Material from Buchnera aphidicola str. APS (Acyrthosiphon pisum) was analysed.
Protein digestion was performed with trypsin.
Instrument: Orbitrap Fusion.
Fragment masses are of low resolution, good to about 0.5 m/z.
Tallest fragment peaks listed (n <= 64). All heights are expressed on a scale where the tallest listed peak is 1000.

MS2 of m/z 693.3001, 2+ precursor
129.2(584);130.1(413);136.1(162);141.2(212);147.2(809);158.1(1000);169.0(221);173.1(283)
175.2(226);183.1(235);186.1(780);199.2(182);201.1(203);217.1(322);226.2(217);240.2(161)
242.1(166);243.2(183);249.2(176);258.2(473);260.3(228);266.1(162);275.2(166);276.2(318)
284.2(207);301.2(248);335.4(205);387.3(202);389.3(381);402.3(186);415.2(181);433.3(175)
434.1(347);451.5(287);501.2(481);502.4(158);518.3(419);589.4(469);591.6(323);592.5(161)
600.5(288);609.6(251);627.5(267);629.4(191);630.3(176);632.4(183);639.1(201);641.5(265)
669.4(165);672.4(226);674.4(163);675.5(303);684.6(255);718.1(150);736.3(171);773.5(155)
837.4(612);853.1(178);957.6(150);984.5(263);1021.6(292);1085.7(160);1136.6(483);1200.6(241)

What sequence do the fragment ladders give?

Charge 2+ and m/z 693.3001 put the neutral mass of the precursor at 1384.586 Da.

From the C-terminus, the y series, with water plus one proton (19.018) as its origin:
y1 147.2: +128.2 = K/Q
y2 276.2: +129.0 = E
y3 389.3: +113.1 = L/I
y4 518.3: +129.0 = E
y5 589.4: +71.1 = A
y6 736.3: +146.9 = possibly F, or M(+15.99)
y7 837.4: +101.1 = T
y8 984.5: +147.1 = possibly F, or M(+15.99)
y10 1200.6: +216.1 = a gap (could be D + T, or E + S, in either order)
From the last y ion to the intact peptide (MH+): 185.0 = a gap (could be A + N, or G + K/Q, in either order)

b series, read from the N-terminus, beginning at a proton (1.007):
b2 186.1: +185.1 = a gap (could be A + N, or G + K/Q, in either order)
b3 301.2: +115.1 = D
b4 402.3: +101.1 = T

That gives [185.1]DT[147.1]T[146.9]AELE(K/Q); these steps do not settle the rest. Leu and Ile weigh the same, so both are written L.

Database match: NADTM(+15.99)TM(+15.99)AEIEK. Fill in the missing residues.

The gap of 185.1 is NA, calculated 185.080.
The gap of 147.1 is M(+15.99), calculated 147.035.
The gap of 146.9 is M(+15.99), calculated 147.035.
Total: 1384.585 Da calculated, 1384.586 Da from the precursor.

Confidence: very high
Fragment ions:
129.2,y1-18
147.2,y1
158.1,a2
169.0,b2-17
186.1,b2
258.2,y2-18
276.2,y2
284.2,b3-17
301.2,b3
389.3,y3
402.3,b4
518.3,y4
589.4,y5
684.6,prec-18^2
736.3,y6
837.4,y7
984.5,y8
1200.6,y10